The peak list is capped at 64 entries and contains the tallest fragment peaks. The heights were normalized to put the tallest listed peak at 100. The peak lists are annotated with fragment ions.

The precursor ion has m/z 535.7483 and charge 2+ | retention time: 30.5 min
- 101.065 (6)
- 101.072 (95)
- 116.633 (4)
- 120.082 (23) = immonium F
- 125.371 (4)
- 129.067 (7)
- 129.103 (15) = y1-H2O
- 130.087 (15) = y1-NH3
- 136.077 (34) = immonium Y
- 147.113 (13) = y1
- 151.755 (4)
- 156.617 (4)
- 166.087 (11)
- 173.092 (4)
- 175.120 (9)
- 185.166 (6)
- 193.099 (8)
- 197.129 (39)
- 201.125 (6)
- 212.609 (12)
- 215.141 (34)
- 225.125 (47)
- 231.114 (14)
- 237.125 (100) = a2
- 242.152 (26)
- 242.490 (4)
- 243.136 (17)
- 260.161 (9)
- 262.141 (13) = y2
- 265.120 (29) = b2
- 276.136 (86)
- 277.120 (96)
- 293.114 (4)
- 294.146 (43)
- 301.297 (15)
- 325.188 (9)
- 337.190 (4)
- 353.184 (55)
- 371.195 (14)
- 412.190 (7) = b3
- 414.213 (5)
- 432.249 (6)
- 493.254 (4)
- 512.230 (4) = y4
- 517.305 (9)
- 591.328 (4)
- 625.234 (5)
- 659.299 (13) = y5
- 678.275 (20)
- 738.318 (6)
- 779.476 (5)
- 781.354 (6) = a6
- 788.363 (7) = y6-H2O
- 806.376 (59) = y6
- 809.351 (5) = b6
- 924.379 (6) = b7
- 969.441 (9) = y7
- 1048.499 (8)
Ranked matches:
- TYFFVEDK plus a sodium ion in place of a proton (+21.982 Da), site not determined (confidence 90%)
From protein: Stromelysin-1 (MMP3, P08254) | Position in protein: 400-407 | Taxon: Homo sapiens | Observed mass: 1069.482 Da

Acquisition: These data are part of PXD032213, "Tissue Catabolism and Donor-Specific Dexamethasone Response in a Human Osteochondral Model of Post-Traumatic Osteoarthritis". Biological source: Homo sapiens. Experimental condition: material: explant culture medium; clinical group: normal (Collins grade 0-1); treatment: mechanical injury + TNF-alpha/IL-6/sIL-6R; dose: 60% strain impact; 25 ng/mL TNF-alpha + 50 ng/mL IL-6 + 250 ng/mL sIL-6R; time: pooled medium days 3-21; medium: low-glucose phenol red-free DMEM. The enzyme used for digestion was trypsin. Measured on Q Exactive HF-X (HCD).